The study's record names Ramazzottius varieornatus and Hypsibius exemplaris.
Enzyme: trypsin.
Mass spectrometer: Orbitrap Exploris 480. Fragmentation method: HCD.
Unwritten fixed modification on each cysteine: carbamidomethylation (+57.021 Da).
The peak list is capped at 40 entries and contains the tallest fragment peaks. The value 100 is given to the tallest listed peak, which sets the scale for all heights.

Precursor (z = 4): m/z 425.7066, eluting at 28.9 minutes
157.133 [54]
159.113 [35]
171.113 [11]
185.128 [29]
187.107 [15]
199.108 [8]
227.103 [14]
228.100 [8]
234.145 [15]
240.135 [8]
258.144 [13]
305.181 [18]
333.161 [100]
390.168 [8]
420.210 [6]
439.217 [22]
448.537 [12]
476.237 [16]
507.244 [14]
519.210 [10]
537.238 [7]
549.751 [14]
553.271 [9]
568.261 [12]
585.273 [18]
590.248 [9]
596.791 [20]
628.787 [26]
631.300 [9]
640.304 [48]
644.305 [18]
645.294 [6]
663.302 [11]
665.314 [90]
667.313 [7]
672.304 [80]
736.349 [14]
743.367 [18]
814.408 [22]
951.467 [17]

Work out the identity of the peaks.
234.145	y2 +SK
305.181	y3 +A
420.210	y4 +D
507.244	y5 +S
644.305	y6 +H
743.367	y7 +V
814.408	y8 +A
951.467	y9 +H
476.237	y9++
549.751	y10++ +M(ox)
585.273	y11++ +A
628.787	y12++ +S
672.304	y13++ +S
448.537	y13+++
187.107	b2 +VS
553.271	y11-CH4SO++
596.791	y12-CH4SO++
640.304	y13-CH4SO++
663.302	y13-H2O++
159.113	a2
171.113	int GL
240.135	int SGL-H2O
258.144	int SGL

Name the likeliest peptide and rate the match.
* VSGLSSAM(ox)HAVHSDASK	near certain, 99%

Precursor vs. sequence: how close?
With a calculated m/z of 425.7072, the error comes to -1.3 ppm.

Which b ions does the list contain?
b2.

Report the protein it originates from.
Calponin-homology (CH) domain-containing protein (RvY_05566-1, A0A1D1UVH0, Ramazzottius varieornatus), residues 2172 to 2188.